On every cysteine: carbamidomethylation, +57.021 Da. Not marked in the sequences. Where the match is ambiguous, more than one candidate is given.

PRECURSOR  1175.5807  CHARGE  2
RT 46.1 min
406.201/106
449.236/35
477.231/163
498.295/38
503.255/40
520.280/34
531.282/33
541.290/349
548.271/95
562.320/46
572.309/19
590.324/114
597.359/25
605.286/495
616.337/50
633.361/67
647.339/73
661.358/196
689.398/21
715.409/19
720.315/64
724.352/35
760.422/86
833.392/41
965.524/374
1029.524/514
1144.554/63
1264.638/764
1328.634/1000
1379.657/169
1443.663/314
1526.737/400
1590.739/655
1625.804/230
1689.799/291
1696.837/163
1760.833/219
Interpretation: ALYELAVFDPSDPVLDPM[Oxidation]WR
Probability correct: 0.60
Other contenders: ALYELAVFDPSDPVLDPMW[Oxidation]R 0.30; ALYELAVFDPSDPVLDP[Oxidation]MWR 0.05
The site of the modification is ambiguous.
Protein's organism: Arabidopsis thaliana
Peak labels under the best match:
406.201 LYE internal
477.231 b4
541.290 y4-CH4SO
572.309 b5-H2O
590.324 b5
605.286 y4
633.361 a6
661.358 b6
720.315 y5
760.422 b7
833.392 y6
965.524 y8-CH4SO
1029.524 y8
1144.554 y9
1264.638 y11-CH4SO
1328.634 y11
1379.657 y12-CH4SO
1443.663 y12
1526.737 y13-CH4SO
1590.739 y13
1625.804 y14-CH4SO
1689.799 y14
1696.837 y15-CH4SO
1760.833 y15

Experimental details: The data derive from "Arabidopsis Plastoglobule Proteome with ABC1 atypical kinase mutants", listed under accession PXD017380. The sample was prepared from Arabidopsis thaliana. Experimental condition: strain: Col-0; time: 2.5 weeks growth; medium: soil, 16 hour photoperiod. Cleaved with trypsin. Acquired on Q Exactive.